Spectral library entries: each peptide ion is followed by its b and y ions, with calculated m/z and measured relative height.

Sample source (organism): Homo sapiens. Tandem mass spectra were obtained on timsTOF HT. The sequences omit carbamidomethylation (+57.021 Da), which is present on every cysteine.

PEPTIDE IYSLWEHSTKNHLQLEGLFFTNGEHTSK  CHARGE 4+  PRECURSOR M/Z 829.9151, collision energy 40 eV
364.187 [100.0] = b3
990.502 [64.8] = b16 2+
658.315 [62.0] = y6
1075.555 [52.8] = b18 2+
584.275 [52.1] = y10 2+
1019.013 [50.7] = b17 2+
1337.648 [47.9] = y12
472.251 [47.2] = y4
910.963 [40.8] = y16 2+
663.350 [36.6] = b5
873.406 [36.6] = y8
1100.561 [35.9] = y19 2+
733.849 [33.8] = y13 2+
1020.474 [31.0] = y9
1149.089 [31.0] = b19 2+
772.358 [30.3] = y7
929.452 [29.6] = b7
1167.543 [29.6] = y10
869.439 [27.5] = b14 2+

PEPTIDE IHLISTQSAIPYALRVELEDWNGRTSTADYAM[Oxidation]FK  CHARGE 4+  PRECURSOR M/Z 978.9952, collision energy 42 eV
477.318 [100.0] = b4
364.234 [85.2] = b3
251.150 [62.6] = b2
832.380 [50.0] = y14 2+
294.181 [42.3] = y2
889.894 [36.0] = y15 2+
1064.610 [35.1] = b10
675.317 [33.3] = y5
1003.575 [32.4] = b18 2+
441.217 [27.9] = y3
882.512 [27.0] = b16 2+
1125.610 [27.0] = b20 2+
564.350 [26.1] = b5
665.398 [25.2] = b6
793.457 [22.5] = b7
951.526 [21.6] = b9
1324.726 [21.2] = b12
512.254 [20.7] = y4
880.489 [20.3] = b8
1125.013 [19.8] = y19 2+
1425.182 [14.9] = y24 2+
1560.758 [14.0] = y27 2+

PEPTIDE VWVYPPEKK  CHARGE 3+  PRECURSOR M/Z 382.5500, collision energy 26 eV
598.356 [100.0] = y5
501.303 [76.5] = y4
860.488 [64.7] = y7
275.208 [56.9] = y2
404.250 [53.9] = y3
385.223 [50.0] = b3
286.155 [49.0] = b2
761.419 [45.1] = y6

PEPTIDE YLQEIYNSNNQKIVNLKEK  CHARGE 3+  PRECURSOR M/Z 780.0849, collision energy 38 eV
664.388 [100.0] = y11 2+
647.340 [93.9] = b5
1032.050 [93.9] = b17 2+
846.457 [88.8] = y14 2+
1031.550 [75.9] = y17 2+
764.926 [61.2] = y13 2+
631.377 [59.5] = y5
967.521 [53.5] = y16 2+
730.446 [44.0] = y6
902.999 [41.4] = y15 2+
405.213 [38.8] = b3
276.155 [35.4] = y2
810.403 [31.9] = b6
534.256 [31.0] = b4
971.625 [31.0] = y8

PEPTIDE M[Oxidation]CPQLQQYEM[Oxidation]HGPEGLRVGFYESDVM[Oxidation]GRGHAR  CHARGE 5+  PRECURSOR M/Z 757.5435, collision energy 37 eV
450.235 [100.0] = y8 2+
848.897 [100.0] = y15 2+
308.073 [93.1] = b2
983.489 [89.1] = y17 2+
646.269 [83.2] = b5
327.183 [55.5] = y6 2+
551.265 [49.5] = y10 2+
774.327 [35.6] = b6
405.126 [32.7] = b3
440.236 [32.7] = y4

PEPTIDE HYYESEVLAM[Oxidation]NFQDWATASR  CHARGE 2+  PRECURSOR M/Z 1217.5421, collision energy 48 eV
908.378 [100.0] = b7
333.188 [64.3] = y3
1526.706 [57.1] = y13
809.310 [50.0] = b6
691.352 [46.4] = y6
1021.463 [40.5] = b8

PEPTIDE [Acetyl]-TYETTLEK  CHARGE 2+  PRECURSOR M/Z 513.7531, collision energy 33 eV
436.171 [100.0] = b3
591.335 [84.1] = y5
276.155 [70.1] = y2
720.377 [46.7] = y6
883.441 [43.0] = y7
389.239 [41.1] = y3
490.287 [41.1] = y4

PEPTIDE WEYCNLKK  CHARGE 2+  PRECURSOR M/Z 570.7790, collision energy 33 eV
825.429 [100.0] = y6
502.335 [86.2] = y4
954.471 [78.8] = y7
316.129 [60.0] = b2
388.292 [60.0] = y3
662.365 [37.5] = y5

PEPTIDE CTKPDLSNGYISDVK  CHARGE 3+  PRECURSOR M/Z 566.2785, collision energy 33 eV
802.376 [100.0] = b7
246.181 [97.4] = y2
982.484 [90.8] = y9
448.240 [84.2] = y4
390.181 [73.7] = b3
781.409 [73.7] = y7
1136.504 [65.8] = b10
895.452 [60.5] = y8
561.324 [59.2] = y5
724.388 [51.3] = y6
715.344 [44.7] = b6
973.441 [43.4] = b9